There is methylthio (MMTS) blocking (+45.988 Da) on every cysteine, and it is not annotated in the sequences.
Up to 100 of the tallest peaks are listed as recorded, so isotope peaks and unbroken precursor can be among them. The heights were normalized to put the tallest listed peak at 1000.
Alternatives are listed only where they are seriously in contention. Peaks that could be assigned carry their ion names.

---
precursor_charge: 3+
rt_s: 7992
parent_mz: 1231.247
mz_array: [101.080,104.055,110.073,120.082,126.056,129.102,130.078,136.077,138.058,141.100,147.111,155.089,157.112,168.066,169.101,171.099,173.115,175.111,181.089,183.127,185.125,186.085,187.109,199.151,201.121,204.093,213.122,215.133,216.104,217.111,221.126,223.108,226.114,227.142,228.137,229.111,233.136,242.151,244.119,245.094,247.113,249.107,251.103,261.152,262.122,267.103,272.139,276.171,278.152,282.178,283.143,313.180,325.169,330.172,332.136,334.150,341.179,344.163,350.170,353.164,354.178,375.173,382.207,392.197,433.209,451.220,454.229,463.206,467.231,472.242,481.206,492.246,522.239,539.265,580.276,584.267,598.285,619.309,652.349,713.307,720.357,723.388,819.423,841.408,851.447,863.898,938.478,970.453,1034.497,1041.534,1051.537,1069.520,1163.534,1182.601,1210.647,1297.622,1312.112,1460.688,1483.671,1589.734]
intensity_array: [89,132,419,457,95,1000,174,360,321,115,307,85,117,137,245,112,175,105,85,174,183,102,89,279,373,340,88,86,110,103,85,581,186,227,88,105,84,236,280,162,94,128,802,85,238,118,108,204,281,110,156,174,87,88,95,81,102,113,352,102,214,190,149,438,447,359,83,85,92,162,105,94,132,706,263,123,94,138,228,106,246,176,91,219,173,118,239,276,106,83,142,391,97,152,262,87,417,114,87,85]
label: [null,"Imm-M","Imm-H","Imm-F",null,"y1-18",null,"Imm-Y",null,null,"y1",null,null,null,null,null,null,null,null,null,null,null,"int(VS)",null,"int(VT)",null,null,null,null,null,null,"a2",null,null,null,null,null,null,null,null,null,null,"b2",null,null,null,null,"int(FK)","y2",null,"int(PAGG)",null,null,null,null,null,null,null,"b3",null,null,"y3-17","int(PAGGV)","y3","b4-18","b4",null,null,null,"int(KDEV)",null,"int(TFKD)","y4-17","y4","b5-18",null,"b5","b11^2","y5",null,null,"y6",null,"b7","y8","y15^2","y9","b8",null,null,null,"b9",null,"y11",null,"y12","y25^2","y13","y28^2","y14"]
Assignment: SYVTFKDEVPAGGVSDELAHEYDMLSGAAIFNMK
Confidence: 0.99
Competing matches: -
Chemical formula: C164H247N39O54S2; Calculated mass: 3690.7222 Da; Bonds covered: 22 of 33; Precursor neutral mass: 3690.719 Da; Order not fixed by the main ion series: S1-Y2, P10-A11, G12-A19, M24-L25, G27-A28

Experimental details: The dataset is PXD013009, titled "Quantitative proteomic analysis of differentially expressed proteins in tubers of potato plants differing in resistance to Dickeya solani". Species: Solanum tuberosum. Experimental condition: material: tuber tissue. The proteins were cleaved with trypsin. Instrument of acquisition: Q Exactive.